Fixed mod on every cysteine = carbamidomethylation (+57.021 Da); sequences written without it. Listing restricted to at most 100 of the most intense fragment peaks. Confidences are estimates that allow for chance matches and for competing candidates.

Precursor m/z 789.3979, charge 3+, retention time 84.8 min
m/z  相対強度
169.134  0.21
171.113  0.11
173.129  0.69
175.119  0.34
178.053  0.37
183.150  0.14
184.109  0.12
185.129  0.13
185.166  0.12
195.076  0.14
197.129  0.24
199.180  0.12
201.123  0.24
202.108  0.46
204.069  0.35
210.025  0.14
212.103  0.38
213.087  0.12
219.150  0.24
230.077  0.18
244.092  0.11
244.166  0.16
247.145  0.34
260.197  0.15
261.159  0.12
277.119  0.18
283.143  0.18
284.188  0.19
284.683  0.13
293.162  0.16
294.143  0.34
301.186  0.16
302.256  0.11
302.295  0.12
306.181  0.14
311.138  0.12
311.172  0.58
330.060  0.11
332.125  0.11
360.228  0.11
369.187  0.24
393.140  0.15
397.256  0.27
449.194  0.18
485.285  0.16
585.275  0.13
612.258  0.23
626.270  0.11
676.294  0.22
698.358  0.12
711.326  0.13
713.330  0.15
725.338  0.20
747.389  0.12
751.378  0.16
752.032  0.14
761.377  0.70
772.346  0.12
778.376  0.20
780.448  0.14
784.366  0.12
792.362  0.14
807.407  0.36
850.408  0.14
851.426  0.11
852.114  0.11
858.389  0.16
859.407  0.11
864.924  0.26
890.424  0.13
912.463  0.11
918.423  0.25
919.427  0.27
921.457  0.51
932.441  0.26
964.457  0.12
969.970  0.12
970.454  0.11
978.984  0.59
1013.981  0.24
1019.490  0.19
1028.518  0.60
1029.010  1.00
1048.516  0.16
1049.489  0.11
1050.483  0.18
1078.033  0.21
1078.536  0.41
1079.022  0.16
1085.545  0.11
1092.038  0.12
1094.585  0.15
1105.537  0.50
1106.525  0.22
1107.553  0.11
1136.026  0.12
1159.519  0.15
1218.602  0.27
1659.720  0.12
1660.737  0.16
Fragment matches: 260.197 is y2; 397.256 is y3; 698.358 is y5; 807.407 is y13++; 864.924 is y14++; 921.457 is y15++; 978.984 is y16++; 1028.518 is y17++; 1078.033 is y18++; 212.103 is b2; 311.172 is b3; 778.376 is b14++; 912.463 is y15-H2O++; 969.970 is y16-H2O++; 970.454 is y16-NH3++; 1019.490 is y17-H2O++; 195.076 is b2-NH3; 293.162 is b3-H2O; 294.143 is b3-NH3; 713.330 is b13-NH3++; 919.427 is b16-NH3++; 184.109 is a2; 1078.536 is y18++ isotope
First choice: NPVVDLDGDEMTRIIWDHIK, very high
Chemical formula: C104H164N28O33S
Monoisotopic mass: 2365.1736 Da
Precursor mass error: -0.7 ppm
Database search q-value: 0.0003
Organism: Ectocarpus siliculosus
Measured neutral mass: 2365.172 Da
Residues the ladder does not order: N1-P2, G8-I14, W16-D17, I19-K20

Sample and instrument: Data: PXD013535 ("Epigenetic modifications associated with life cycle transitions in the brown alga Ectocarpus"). organism=Ectocarpus siliculosus. Sample details: strain: Ec32; material: histones from isolated nuclei; extract: acid-extracted histones, SDS-PAGE gel band, protease digest. The proteins underwent trypsin digestion. Measured on Q Exactive HF-X (HCD).